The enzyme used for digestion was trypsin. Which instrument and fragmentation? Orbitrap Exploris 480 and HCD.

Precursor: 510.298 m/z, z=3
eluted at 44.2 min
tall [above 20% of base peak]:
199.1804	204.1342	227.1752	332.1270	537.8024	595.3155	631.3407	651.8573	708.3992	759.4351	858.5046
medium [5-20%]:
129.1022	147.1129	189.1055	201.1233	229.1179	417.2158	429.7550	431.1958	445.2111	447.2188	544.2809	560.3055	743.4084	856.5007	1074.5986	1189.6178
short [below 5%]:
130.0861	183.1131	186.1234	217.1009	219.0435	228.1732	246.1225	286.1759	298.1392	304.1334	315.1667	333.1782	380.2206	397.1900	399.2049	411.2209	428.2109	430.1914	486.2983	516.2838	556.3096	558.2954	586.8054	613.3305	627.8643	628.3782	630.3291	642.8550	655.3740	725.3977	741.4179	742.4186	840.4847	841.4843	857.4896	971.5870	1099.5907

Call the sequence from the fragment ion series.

The precursor, m/z 510.298 with charge state 3+, has neutral mass 1527.872 Da.

Beginning at water plus a proton (19.018), read the y ions from the C-terminus:
y1 147.1129: +128.0951 = K
y2 204.1342: +57.0213 = G
y3 333.1782: +129.0440 = E
y4 447.2188: +114.0406 = N
y5 560.3055: +113.0867 = L/I
y6 631.3407: +71.0352 = A
y7 759.4351: +128.0944 = K
y8 858.5046: +99.0695 = V
y9 971.5870: +113.0824 = L/I
y10 1074.5986: +103.0116 = C
y11 1189.6178: +115.0192 = D
Subtracting the last y ion from MH+: 339.26 = an unassigned stretch

b ladder (N-terminus first), start = proton (1.007):
b2 227.1752: +226.1679 = perhaps L/I + L/I
b? 558.2954: +331.1202 = an unassigned stretch

Given the precursor mass, the b ion at 227.1752 and the y ion at 1189.6178 break bonds that are 113.09 apart: L/I

Sequence with mass gaps: [226.1679]LDCLVKALNEGK. Each L may be isoleucine.

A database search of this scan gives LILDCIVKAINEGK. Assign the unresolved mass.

- LI: calculated 226.168, observed 226.1679
Total: 1527.869 Da calculated, 1527.872 Da from the precursor.

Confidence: 99%
Marked peaks:
129.1022 → y1-H2O
130.0861 → y1-NH3
147.1129 → y1
186.1234 → y2-H2O
189.1055 → int CI-CO
199.1804 → a2
201.1233 → int LD-CO
204.1342 → y2
217.1009 → int CI
219.0435 → int DC
227.1752 → b2
229.1179 → int LD
315.1667 → y3-H2O
332.1270 → int LDC
333.1782 → y3
380.2206 → y7(2+)
428.2109 → int AINE
429.7550 → y8(2+)
430.1914 → y4-NH3
431.1958 → int DCIV
445.2111 → int ILDC
447.2188 → y4
486.2983 → y9(2+)
537.8024 → y10(2+)
558.2954 → b5
560.3055 → y5
586.8054 → y11-NH3(2+)
595.3155 → y11(2+)
613.3305 → y6-H2O
631.3407 → y6
642.8550 → y12-H2O(2+)
651.8573 → y12(2+)
708.3992 → y13(2+)
741.4179 → y7-H2O
759.4351 → y7
841.4843 → y8-NH3
858.5046 → y8
971.5870 → y9
1074.5986 → y10
1189.6178 → y11